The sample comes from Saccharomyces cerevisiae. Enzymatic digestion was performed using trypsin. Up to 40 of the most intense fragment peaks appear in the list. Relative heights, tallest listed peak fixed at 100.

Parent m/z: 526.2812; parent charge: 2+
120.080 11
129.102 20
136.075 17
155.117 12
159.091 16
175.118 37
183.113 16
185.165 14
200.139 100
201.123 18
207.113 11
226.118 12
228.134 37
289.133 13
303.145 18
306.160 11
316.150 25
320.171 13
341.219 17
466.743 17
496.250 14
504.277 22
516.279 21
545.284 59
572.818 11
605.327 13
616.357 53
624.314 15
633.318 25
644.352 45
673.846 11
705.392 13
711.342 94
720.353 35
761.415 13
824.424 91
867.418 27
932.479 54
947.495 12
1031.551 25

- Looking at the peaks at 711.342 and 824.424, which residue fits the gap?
  Gap of 113.082 observed, consistent with residue mass 113.084 for leucine or isoleucine (L/I).

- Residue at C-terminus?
  Residue: arginine (R).

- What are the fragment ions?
  175.118 y1 | 496.250 y4 | 624.314 y5 | 711.342 y6 | 824.424 y7 | 228.134 b2 | 341.219 b3 | 200.139 a2 | 120.080 Imm-F

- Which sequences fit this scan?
  NLLSQSFSR
Estimated probability: 99%

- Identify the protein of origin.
  5-oxoprolinase (OXP1, P28273), residues 567 to 575.